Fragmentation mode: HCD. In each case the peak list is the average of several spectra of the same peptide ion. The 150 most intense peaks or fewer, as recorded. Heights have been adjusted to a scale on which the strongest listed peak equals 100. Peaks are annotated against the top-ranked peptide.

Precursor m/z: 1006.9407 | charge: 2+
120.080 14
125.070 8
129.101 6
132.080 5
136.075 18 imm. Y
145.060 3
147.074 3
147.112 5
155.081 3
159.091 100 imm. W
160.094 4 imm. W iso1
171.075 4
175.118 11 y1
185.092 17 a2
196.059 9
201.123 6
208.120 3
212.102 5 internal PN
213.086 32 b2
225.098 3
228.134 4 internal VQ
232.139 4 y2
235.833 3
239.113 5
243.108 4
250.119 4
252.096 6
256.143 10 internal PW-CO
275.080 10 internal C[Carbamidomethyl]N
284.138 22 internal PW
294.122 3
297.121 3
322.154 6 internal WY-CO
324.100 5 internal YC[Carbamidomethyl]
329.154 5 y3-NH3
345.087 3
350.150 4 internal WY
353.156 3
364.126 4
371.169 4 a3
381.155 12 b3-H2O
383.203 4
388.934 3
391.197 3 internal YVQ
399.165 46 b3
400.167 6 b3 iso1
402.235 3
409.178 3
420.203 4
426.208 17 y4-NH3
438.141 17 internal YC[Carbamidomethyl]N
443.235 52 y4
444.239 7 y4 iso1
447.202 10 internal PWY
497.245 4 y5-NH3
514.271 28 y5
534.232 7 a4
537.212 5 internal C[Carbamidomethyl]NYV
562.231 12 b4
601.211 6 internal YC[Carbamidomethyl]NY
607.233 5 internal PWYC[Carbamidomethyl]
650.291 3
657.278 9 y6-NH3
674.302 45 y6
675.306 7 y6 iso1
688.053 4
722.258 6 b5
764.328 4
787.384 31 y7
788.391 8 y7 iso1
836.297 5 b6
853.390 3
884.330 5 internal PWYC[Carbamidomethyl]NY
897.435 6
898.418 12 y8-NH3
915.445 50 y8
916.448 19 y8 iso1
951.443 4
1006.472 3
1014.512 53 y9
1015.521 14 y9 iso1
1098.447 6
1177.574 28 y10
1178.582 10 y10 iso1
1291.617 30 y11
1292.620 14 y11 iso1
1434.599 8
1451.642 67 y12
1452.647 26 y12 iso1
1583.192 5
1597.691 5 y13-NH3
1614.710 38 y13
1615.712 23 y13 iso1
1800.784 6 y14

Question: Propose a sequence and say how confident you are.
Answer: DPWYC[Carbamidomethyl]NYVQIC[Carbamidomethyl]APNGR
Match probability: 0.99

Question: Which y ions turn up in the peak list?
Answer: y1, y2, y4, y5, y6, y7, y8, y9, y10, y11, y12, y13 and y14.

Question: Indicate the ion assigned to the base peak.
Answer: Assignment for m/z 159.091: imm. W, i.e. the immonium ion of tryptophan.